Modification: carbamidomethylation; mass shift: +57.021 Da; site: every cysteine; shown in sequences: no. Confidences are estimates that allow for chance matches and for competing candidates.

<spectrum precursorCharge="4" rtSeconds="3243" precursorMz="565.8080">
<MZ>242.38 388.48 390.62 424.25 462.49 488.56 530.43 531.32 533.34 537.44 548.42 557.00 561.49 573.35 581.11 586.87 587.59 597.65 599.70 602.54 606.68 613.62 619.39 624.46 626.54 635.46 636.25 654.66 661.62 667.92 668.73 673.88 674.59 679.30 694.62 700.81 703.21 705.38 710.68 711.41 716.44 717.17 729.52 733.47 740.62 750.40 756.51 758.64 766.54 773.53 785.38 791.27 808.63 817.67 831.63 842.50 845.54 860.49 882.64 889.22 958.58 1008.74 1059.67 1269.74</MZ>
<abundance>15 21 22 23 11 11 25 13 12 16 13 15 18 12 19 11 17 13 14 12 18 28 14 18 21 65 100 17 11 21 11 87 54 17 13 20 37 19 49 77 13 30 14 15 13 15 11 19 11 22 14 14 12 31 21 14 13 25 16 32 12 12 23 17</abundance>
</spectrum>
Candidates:
#1 LQGGKDFNMPLTISRITPGSK, 0.99
Theoretical neutral mass: 2259.2045 Da | Matched intensity: 34% | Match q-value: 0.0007 | From protein: LIM domain-binding protein 3 isoform X1 (LDB3, A0A6J0ULN4) | Position in protein: 17-37 | Precursor neutral mass: 2259.203 Da
What each peak is:
* 242.38 = b2
* 388.48 = y4
* 424.25 = y12³⁺
* 530.43 = y10²⁺
* 561.49 = precursor-H2O⁴⁺
* 586.87 = y11²⁺
* 602.54 = y6
* 635.46 = y12²⁺
* 673.88 = y19³⁺
* 729.52 = b7-NH3
* 740.62 = y7-H2O
* 758.64 = y7
* 831.63 = y15²⁺
* 842.50 = b8-H2O
* 845.54 = y8
* 860.49 = b8
* 889.22 = y16²⁺
* 958.58 = y9
* 1059.67 = y10
* 1269.74 = y12

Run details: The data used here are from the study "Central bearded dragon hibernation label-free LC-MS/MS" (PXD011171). The origin of the sample is Pogona vitticeps. enzyme=trypsin. The mass spectrometer was Orbitrap Fusion Lumos. MS2 resolution: low (0.5 m/z tolerance).